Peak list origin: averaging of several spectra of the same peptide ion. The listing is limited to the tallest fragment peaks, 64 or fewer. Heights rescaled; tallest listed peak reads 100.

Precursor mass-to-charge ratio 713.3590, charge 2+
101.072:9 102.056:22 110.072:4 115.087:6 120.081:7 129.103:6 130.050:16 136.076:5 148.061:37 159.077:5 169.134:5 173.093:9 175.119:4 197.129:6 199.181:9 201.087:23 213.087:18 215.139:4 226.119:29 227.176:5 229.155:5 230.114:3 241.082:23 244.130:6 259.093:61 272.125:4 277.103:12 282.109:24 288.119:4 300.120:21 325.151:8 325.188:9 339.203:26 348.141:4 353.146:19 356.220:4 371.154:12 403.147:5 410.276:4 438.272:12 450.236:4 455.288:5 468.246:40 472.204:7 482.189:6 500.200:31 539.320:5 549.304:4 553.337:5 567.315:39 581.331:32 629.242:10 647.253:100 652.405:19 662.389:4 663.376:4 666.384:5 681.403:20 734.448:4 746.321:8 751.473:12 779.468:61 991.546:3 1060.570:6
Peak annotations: 101.072 = Imm-Q, 102.056 = Imm-E, 130.050 = y1-18, 148.061 = y1, 159.077 = internal-SA, 169.134 = a2, 173.093 = internal-AE-28, 197.129 = b2, 201.087 = internal-AE, 213.087 = internal-PN[+0.9840], 226.119 = internal-PQ, 259.093 = y2-18, 277.103 = y2, 282.109 = internal-PN[+0.9840]S-18, 288.119 = internal-SAE, 300.120 = internal-PN[+0.9840]S, 325.188 = b3, 339.203 = internal-PQL, 348.141 = y3, 356.220 = internal-LEI, 371.154 = internal-PN[+0.9840]SA, 403.147 = internal-N[+0.9840]SAE, 410.276 = a4, 438.272 = b4, 455.288 = internal-LEIV, 468.246 = internal-PQLE, 500.200 = internal-PN[+0.9840]SAE, 539.320 = a5, 549.304 = b5-18, 567.315 = b5, 581.331 = internal-PQLEI, 629.242 = y6-18, 647.253 = y6, 662.389 = b6-18, 663.376 = b6-17, 746.321 = y7, 751.473 = a7, 779.468 = b7, 991.546 = b9, 1060.570 = b10-18
Putative IDs:
- VPQLEIVPN[+0.9840]SAEE	near certain, 99%
Modifications: deamidation on N9; Elemental formula: C62H100N14O24; Theoretical neutral mass: 1424.7035 Da; Residues whose order the peaks leave open: V1-P2, P8-N9

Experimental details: The sample comes from Escherichia coli. Fragmented using HCD.